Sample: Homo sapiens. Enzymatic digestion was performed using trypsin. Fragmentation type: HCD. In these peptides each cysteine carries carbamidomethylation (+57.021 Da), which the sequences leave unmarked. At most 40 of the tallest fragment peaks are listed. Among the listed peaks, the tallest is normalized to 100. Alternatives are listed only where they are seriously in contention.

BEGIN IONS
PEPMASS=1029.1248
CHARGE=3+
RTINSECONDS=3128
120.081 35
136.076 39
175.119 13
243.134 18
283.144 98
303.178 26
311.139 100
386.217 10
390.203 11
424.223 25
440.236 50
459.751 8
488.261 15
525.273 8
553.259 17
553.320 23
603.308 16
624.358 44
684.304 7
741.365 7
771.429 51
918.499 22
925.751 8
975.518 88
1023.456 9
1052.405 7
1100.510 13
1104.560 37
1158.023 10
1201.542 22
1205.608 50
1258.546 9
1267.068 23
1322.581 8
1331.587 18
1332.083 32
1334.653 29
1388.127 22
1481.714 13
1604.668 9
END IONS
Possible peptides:
- YFLEMSDTKDMNEFETEGFFALHQR (firm, 99%)
Modifications: none
Molecular formula: C138H197N33O44S2
Explained intensity: 97%
Protein's organism: Homo sapiens
Order taken from the database: Y1-F2, T8-E13
Ion assignments: 175.119 (y1), 303.178 (y2), 440.236 (y3), 553.320 (y4), 624.358 (y5), 771.429 (y6), 386.217 (y6 2+), 918.499 (y7), 459.751 (y7 2+), 975.518 (y8), 488.261 (y8 2+), 1104.560 (y9), 1205.608 (y10), 603.308 (y10 2+), 1334.653 (y11), 1481.714 (y12), 741.365 (y12 2+), 1100.510 (y18 2+), 1158.023 (y19 2+), 1201.542 (y20 2+), 1267.068 (y21 2+), 1331.587 (y22 2+), 1388.127 (y23 2+), 925.751 (y23 3+), 311.139 (b2), 424.223 (b3), 684.304 (b5), 1604.668 (b13), 1258.546 (y21-NH3 2+), 1322.581 (y22-H2O 2+), 283.144 (a2), 1023.456 (precursor-NH3 3+), 243.134 (int LE), 390.203 (int FLE), 120.081 (F immonium), 136.076 (Y immonium), 1332.083 (y22 2+ 13C)